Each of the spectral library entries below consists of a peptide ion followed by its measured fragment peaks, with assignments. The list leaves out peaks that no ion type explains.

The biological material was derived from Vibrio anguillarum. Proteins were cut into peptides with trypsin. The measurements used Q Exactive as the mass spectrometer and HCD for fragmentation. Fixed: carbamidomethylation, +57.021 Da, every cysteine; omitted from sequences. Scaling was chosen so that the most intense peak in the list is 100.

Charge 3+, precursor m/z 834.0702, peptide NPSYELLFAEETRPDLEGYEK
195.077|100 b2-NH3
212.103|97 b2
281.125|56 b3-H2O
842.397|52 y14++
293.113|51 YE internal
223.108|48 SY-CO internal
258.145|43 y2-H2O
496.241|42 y4
282.109|41 b3-NH3
276.155|35 y2
898.940|33 y15++
184.108|32 a2
380.145|32 SYE internal
768.863|29 y13++
251.103|27 SY internal
406.197|27 YEL internal
243.134|27 EL internal
477.198|25 PSYE internal
185.092|24 PS internal
738.367|22 y6
1102.038|22 y18++ 13C
215.139|21 EL-CO internal
1020.503|20 y17++ 13C
955.482|20 y16++
265.118|16 YE-CO internal
199.181|16 LL-CO internal
950.446|16 y8
193.097|15 GY-CO internal
233.165|15 LF-CO internal
1101.538|14 y18++
330.146|14 PSY-H2O internal
299.135|14 b3
1537.712|14 y13 13C
1020.005|14 y17++
625.284|12 y5
574.215|11 b5-NH3
604.303|11 y10++
1536.719|11 y13
348.155|11 PSY internal
439.219|11 y3
1145.049|11 y19++
221.092|10 GY internal
219.113|10 FA internal
227.175|10 LL internal
213.087|10 PD internal
201.087|10 AE internal
261.160|10 LF internal
590.284|10 PSYEL internal
1684.792|10 y14 13C
445.170|9 b4-NH3
356.218|9 ELL internal
591.244|9 b5
444.187|9 b4-H2O
668.825|9 y11++
493.229|8 SYEL internal
733.344|8 y12++
362.134|8 SYE-H2O internal
1465.689|8 y12
1683.785|7 y14
1011.501|7 y17-H2O++ 13C
191.118|7 FA-CO internal
1207.598|7 y10
194.093|6 b2-H2O
687.299|6 b6-NH3
233.092|6 SY-H2O internal
338.208|6 ELL-H2O internal
332.197|5 LFA internal
187.072|5 EG internal
704.325|5 b6
1010.994|5 y17-H2O++
Certainty: confident, 99%

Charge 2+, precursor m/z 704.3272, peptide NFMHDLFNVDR
110.072|100 Imm-H
120.081|71 Imm-F
175.119|49 y1
234.124|45 a2
262.119|22 b2
104.053|17 Imm-M
253.093|12 HD internal
269.106|9 MH internal
201.123|6 DL-CO internal
878.434|6 y7
763.405|6 y6
1015.498|5 y8
229.118|3 DL internal
158.093|3 y1-NH3
650.323|2 y5
384.132|2 MHD internal
393.159|2 b3
366.175|2 HDL internal
245.092|1 b2-NH3
Certainty: probable, 95%